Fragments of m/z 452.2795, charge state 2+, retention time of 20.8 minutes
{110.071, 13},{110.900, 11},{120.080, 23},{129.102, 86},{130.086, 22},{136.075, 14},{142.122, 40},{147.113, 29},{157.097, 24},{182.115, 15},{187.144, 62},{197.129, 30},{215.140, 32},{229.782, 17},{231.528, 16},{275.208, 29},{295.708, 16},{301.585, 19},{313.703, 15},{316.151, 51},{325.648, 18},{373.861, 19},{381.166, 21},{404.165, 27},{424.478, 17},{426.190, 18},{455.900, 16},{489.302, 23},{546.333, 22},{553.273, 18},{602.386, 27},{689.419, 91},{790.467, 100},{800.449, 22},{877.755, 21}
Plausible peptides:
1. LTSLDVKK [very strong]
PTMs: none; Calculated mass: 902.5437 Da; Precursor error: +0.8 ppm; Explained intensity: 57%; Cleavages seen: 6 of 7; Protein match: Regulator of chromosome condensation, RCC1 (Fjoh_1189, A5FKP6); Protein positions: 925-932; Taxon: Flavobacterium johnsoniae; Neutral mass: 902.544 Da; Stretches of unproven order: D5-V6
Assignments:
{110.071, 13} [?],{110.900, 11} [?],{120.080, 23} [?],{129.102, 86} [y(1)-H2O],{130.086, 22} [y(1)-NH3],{136.075, 14} [?],{142.122, 40} [?],{147.113, 29} [y(1)],{157.097, 24} [?],{182.115, 15} [?],{187.144, 62} [a(2)],{197.129, 30} [b(2)-H2O],{215.140, 32} [b(2)],{229.782, 17} [?],{231.528, 16} [?],{275.208, 29} [y(2)],{295.708, 16} [?],{301.585, 19} [?],{313.703, 15} [?],{316.151, 51} [int. SLD],{325.648, 18} [?],{373.861, 19} [?],{381.166, 21} [?],{404.165, 27} [?],{424.478, 17} [?],{426.190, 18} [?],{455.900, 16} [?],{489.302, 23} [y(4)],{546.333, 22} [?],{553.273, 18} [?],{602.386, 27} [y(5)],{689.419, 91} [y(6)],{790.467, 100} [y(7)],{800.449, 22} [?],{877.755, 21} [?]

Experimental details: The biological material was derived from Flavobacterium johnsoniae UW101. Sample details: strain: UW101; extract: SDS-PAGE gel bands, trypsin digest. Proteins were cut into peptides with trypsin. Spectra were acquired on Orbitrap Fusion Lumos.